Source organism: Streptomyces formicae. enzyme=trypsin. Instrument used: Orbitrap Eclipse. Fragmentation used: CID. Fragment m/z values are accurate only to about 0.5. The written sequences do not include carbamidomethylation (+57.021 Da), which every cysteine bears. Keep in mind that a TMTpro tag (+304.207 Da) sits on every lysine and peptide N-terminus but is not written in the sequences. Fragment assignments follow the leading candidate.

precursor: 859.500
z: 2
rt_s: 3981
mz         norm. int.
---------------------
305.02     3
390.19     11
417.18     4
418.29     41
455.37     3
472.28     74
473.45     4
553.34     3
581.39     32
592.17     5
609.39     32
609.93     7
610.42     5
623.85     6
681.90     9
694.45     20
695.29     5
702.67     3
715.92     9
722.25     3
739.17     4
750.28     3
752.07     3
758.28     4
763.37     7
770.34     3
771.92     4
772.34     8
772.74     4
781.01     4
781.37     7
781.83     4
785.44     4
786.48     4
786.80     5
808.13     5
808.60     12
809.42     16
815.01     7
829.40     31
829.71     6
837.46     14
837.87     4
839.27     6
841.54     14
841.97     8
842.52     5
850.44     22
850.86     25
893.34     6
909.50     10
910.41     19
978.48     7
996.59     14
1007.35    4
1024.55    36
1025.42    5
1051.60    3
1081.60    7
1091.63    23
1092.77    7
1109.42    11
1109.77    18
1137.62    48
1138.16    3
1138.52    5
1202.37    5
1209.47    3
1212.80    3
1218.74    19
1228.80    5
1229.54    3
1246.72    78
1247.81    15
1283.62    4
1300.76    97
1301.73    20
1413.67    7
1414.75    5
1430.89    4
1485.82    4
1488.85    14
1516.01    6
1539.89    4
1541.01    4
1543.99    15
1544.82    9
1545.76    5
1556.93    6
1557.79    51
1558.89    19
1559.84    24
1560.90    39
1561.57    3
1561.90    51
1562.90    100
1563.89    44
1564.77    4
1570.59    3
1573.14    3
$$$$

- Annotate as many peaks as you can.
  390.19 a1 | 418.29 b1 | 472.28 y4 | 473.45 y4 isotope | 553.34 a2 | 581.39 b2 | 609.39 y5 | 694.45 b3 | 695.29 b3 isotope | 715.92 b10^2 | 808.60 b4 | 809.42 y7 | 850.44 precursor-18^2 | 909.50 b5 | 910.41 y8 | 978.48 b6-18 | 996.59 b6 | 1024.55 y9 | 1025.42 y9 isotope | 1091.63 b7-18 | 1109.77 b7 | 1137.62 y10 | 1218.74 a8 | 1228.80 b8-18 | 1246.72 b8 | 1247.81 b8 isotope | 1283.62 y11-17 | 1300.76 y11 | 1301.73 y11 isotope | 1413.67 b10-17 | 1414.75 b10-17 isotope | 1430.89 b10 | 1543.99 b11 | 1544.82 b11 isotope

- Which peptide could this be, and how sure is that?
  LYLNTSIHPSIR
Certainty: very high